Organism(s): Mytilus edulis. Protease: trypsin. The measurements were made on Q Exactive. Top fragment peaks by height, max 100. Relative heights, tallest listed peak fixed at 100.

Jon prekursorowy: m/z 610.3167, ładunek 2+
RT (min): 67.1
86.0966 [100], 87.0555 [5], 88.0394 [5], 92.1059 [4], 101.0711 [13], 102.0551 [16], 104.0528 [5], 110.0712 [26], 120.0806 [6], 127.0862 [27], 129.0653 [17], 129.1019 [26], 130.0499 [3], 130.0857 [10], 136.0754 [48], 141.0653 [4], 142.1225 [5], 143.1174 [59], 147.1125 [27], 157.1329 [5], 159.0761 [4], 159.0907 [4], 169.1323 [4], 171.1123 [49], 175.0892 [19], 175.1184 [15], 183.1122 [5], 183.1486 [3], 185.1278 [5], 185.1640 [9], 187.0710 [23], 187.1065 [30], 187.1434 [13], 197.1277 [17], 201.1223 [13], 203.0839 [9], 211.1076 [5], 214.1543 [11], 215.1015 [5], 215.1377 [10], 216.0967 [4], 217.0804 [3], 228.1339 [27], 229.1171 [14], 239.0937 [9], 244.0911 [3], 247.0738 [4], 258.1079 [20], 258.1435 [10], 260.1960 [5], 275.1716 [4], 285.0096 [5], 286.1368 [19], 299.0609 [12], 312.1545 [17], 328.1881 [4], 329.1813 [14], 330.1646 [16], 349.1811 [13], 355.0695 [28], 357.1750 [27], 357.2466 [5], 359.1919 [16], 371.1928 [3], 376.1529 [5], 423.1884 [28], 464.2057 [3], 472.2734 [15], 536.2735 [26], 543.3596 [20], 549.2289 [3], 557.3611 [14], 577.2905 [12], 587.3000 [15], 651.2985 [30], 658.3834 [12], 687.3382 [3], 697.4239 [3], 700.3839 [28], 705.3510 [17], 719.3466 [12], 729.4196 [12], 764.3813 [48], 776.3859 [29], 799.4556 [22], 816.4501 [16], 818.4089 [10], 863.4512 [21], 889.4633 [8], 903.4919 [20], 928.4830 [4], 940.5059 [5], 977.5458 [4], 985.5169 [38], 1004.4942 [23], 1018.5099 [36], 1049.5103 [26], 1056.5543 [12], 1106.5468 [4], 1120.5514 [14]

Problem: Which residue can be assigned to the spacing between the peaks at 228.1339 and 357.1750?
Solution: The spacing comes out at 129.0411. That corresponds to glutamate (E), residue mass 129.0426.

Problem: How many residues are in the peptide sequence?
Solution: Length: 11 residues.

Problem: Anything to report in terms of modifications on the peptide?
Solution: Yes, it bears oxidation on M9.

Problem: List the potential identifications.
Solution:
- VAGEVLDIM[Oxidation]EK (confidence 0.99)

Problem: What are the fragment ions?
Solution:
86.0966 → immonium L/I
143.1174 → a2
171.1123 → b2
764.3813 → y6
985.5169 → y9-CH4SO
651.2985 → y5
423.1884 → y3
700.3839 → y6-CH4SO
228.1339 → b3
357.1750 → b4
147.1125 → y1
1049.5103 → y9
536.2735 → y4
129.1019 → y1-H2O
799.4556 → y7-CH4SO
863.4512 → y7
258.1079 → internal AGE
286.1368 → internal GEV
102.0551 → immonium E
359.1919 → y3-CH4SO
472.2734 → y4-CH4SO
587.3000 → y5-CH4SO
329.1813 → a4
1120.5514 → y10
1056.5543 → y10-CH4SO
130.0857 → y1-NH3
258.1435 → y2-H2O
104.0528 → immonium M
376.1529 → internal DIM[Oxidation]
88.0394 → immonium D
328.1881 → internal VLD

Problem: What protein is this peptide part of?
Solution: FLOT (MEDL_56872, A0A8S3UFP1), residues 420 to 430.

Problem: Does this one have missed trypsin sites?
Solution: Zero.

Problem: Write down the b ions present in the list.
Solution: b2, b3 and b4.